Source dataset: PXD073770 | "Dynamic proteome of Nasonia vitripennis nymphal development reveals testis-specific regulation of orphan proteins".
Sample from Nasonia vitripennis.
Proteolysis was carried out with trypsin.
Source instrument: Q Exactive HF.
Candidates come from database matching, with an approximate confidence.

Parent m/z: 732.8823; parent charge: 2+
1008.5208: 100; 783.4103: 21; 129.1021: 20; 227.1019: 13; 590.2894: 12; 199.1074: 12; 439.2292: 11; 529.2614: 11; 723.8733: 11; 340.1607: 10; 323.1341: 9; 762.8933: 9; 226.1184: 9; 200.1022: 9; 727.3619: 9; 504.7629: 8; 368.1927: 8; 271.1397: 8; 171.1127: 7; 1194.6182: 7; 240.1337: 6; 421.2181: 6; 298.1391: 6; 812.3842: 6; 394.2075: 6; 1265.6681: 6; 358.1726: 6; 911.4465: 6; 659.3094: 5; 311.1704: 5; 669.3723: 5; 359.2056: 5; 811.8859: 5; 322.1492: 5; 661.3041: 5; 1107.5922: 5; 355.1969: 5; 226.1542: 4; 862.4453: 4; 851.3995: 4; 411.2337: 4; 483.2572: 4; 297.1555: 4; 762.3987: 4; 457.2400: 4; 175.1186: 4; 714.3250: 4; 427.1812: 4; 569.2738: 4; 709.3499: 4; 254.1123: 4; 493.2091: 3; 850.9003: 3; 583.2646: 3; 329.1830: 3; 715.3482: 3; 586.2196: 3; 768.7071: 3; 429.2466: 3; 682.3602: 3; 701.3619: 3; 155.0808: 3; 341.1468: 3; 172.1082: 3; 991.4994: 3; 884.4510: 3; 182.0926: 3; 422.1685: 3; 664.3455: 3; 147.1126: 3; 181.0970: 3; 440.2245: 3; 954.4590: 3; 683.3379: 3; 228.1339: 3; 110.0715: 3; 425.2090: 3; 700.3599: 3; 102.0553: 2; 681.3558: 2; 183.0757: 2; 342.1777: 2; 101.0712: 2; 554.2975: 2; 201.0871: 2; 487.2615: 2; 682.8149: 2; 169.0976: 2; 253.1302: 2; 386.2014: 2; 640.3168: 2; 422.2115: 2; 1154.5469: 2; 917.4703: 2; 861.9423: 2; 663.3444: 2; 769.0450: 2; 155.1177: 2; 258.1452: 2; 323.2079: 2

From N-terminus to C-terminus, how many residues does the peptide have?
The peptide has 14 residues.

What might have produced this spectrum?
QAASVPQPAQQPSR, probability 0.99

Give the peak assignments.
a1 (101.0712), PA internal (169.0976), a2 (172.1082), y1 (175.1186), b2-H2O (182.0926), b2-NH3 (183.0757), b2 (200.1022), PQ internal (226.1184), ASV-H2O internal (240.1337), b3-H2O (253.1302), b3-NH3 (254.1123), ASV internal (258.1452), b3 (271.1397), QPA internal (297.1555), AASV internal (329.1830), b4-H2O (340.1607), b4-NH3 (341.1468), y3-NH3 (342.1777), ASVP internal (355.1969), b4 (358.1726), y3 (359.2056), PQPA internal (394.2075), a5 (429.2466), b5-H2O (439.2292), b5 (457.2400), y4 (487.2615), y9++ (504.7629), b6 (554.2975), b7-H2O (664.3455), b7 (682.3602), parent-H2O++ (723.8733), y7 (783.4103), y9-NH3 (991.4994), y9 (1008.5208), y10 (1107.5922), y11 (1194.6182), y12 (1265.6681)

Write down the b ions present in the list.
b2, b3, b4, b5, b6 and b7.

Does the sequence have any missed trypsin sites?
No site was missed.

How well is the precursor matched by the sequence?
Error +1.3 ppm vs. calculated m/z 732.8813.

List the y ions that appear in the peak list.
y1, y3, y4, y7, y9, y10, y11 and y12.